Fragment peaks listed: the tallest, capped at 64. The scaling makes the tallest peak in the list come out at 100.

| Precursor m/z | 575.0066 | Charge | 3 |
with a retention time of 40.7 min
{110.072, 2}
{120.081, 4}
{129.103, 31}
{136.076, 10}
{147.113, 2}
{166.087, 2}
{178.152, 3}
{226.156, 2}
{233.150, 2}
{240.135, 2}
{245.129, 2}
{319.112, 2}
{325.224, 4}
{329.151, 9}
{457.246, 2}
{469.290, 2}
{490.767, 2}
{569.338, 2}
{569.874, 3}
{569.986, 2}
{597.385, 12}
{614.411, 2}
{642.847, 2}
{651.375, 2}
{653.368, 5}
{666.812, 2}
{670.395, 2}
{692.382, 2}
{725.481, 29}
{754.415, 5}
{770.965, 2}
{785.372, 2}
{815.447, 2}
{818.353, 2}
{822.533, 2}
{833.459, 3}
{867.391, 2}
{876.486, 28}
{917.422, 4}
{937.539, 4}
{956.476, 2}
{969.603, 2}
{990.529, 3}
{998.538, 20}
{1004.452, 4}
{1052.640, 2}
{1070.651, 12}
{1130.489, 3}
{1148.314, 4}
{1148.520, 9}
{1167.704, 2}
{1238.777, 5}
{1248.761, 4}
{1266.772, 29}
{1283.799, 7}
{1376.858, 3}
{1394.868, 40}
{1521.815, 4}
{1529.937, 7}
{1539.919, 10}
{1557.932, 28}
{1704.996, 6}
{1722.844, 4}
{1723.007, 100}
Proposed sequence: RLAQKKPFTPVKYF
Match confidence: 99%
Competing matches: none close
Molecular formula: C84H131N21O18
Calculated monoisotopic mass: 1721.9981 Da
Precursor error: -0.1 ppm
From protein: Phenylalanine--tRNA ligase alpha subunit (FARSA, Q9Y285)
Protein positions: 338-351
Species: Homo sapiens
Observed mass: 1721.998 Da
Annotation:
{110.072, 2} (n/a)
{120.081, 4} (immonium F)
{129.103, 31} (n/a)
{136.076, 10} (immonium Y)
{147.113, 2} (n/a)
{166.087, 2} (y1)
{178.152, 3} (n/a)
{226.156, 2} (int KP)
{233.150, 2} (n/a)
{240.135, 2} (n/a)
{245.129, 2} (int PF)
{319.112, 2} (n/a)
{325.224, 4} (int PVK)
{329.151, 9} (y2)
{457.246, 2} (y3)
{469.290, 2} (b4)
{490.767, 2} (y8-H2O^2)
{569.338, 2} (prec-NH3^3)
{569.874, 3} (n/a)
{569.986, 2} (n/a)
{597.385, 12} (b5)
{614.411, 2} (n/a)
{642.847, 2} (n/a)
{651.375, 2} (n/a)
{653.368, 5} (y5)
{666.812, 2} (n/a)
{670.395, 2} (int PFTPVK)
{692.382, 2} (n/a)
{725.481, 29} (b6)
{754.415, 5} (y6)
{770.965, 2} (n/a)
{785.372, 2} (n/a)
{815.447, 2} (n/a)
{818.353, 2} (n/a)
{822.533, 2} (b7)
{833.459, 3} (n/a)
{867.391, 2} (n/a)
{876.486, 28} (n/a)
{917.422, 4} (n/a)
{937.539, 4} (n/a)
{956.476, 2} (n/a)
{969.603, 2} (b8)
{990.529, 3} (n/a)
{998.538, 20} (y8)
{1004.452, 4} (n/a)
{1052.640, 2} (b9-H2O)
{1070.651, 12} (b9)
{1130.489, 3} (n/a)
{1148.314, 4} (n/a)
{1148.520, 9} (n/a)
{1167.704, 2} (b10)
{1238.777, 5} (a11)
{1248.761, 4} (b11-H2O)
{1266.772, 29} (b11)
{1283.799, 7} (n/a)
{1376.858, 3} (b12-H2O)
{1394.868, 40} (b12)
{1521.815, 4} (n/a)
{1529.937, 7} (a13)
{1539.919, 10} (b13-H2O)
{1557.932, 28} (b13)
{1704.996, 6} (n/a)
{1722.844, 4} (n/a)
{1723.007, 100} (prec)

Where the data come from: This sample is of Homo sapiens origin. The sample: strain: ECN90 beta-cell line; material: pancreatic beta cells; treatment: interferon-alpha; fraction: odd HPLC fractions pool. No enzymatic digestion preceded the measurement of these peptides. Data acquired on Q Exactive HF.